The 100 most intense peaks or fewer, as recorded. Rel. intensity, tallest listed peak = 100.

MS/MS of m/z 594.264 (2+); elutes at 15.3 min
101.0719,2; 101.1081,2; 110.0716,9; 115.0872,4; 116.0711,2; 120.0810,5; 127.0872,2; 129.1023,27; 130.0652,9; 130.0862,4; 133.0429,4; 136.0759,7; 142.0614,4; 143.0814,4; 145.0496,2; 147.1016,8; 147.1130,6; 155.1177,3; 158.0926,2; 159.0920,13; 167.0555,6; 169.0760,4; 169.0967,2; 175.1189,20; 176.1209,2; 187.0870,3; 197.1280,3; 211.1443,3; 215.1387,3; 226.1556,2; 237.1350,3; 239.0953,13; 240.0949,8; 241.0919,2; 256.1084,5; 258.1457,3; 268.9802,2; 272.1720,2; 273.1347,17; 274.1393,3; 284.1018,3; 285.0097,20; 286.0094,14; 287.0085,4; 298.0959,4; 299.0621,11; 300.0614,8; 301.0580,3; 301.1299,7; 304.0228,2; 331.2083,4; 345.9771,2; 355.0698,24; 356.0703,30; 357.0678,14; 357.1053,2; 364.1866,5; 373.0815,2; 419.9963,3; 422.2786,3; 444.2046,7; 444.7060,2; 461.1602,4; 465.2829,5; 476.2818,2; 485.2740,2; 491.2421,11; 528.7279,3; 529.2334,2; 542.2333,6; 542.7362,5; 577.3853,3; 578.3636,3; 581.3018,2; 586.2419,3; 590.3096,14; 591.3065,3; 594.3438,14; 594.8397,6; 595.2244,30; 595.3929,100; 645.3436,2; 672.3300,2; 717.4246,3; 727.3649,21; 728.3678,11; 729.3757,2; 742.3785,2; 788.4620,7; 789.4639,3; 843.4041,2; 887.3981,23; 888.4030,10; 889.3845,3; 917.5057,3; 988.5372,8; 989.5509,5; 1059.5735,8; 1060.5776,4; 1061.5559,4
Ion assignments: 175.1189 y1 +R, 331.2083 y3 +GV, 491.2421 y4 +C(cam), 590.3096 y5 +V, 727.3649 y6 +H, 364.1866 y6²⁺, 887.3981 y7 +C(cam), 444.2046 y7²⁺, 301.1299 b2 +NW, 461.1602 b3 +C(cam), 158.0926 y1-NH3, 528.7279 y8-NH3²⁺, 284.1018 b2-NH3, 273.1347 a2, 110.0716 Imm-H, 133.0429 Imm-C(cam), 159.0920 Imm-W, 176.1209 y1 13C, 274.1393 a2 13C, 444.7060 y7²⁺ 13C, 529.2334 y8-NH3²⁺ 13C, 728.3678 y6 13C, 729.3757 y6 13C2, 888.4030 y7 13C
Match: NWC(cam)HVC(cam)GVR (confidence 99%)
PTMs: carbamidomethylation on C3 and carbamidomethylation on C6; Elemental formula: C49H74N18O13S2; Theoretical neutral mass: 1186.5124 Da; Explained intensity: 27%; Bonds covered: 6 of 8; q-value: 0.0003; From protein: Uncharacterized protein (CHLRE_17g724400v5, A8J6L0); Organism: Chlamydomonas reinhardtii; Measured neutral mass: 1186.513 Da
Probably co-isolated: KAAEAQLTLSR (2+, m/z 594.34): 476.2818 y4, 717.4246 y6, 788.4620 y7, 917.5057 y8, 988.5372 y9, 1059.5735 y10

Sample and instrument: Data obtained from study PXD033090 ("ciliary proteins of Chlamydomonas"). Organism of origin: Chlamydomonas reinhardtii. Experimental condition: strain: 21gr (CC-1690, mt+); genotype: wild type; material: cilia. Protease used: trypsin. Recorded with HCD fragmentation (instrument: Q Exactive HF).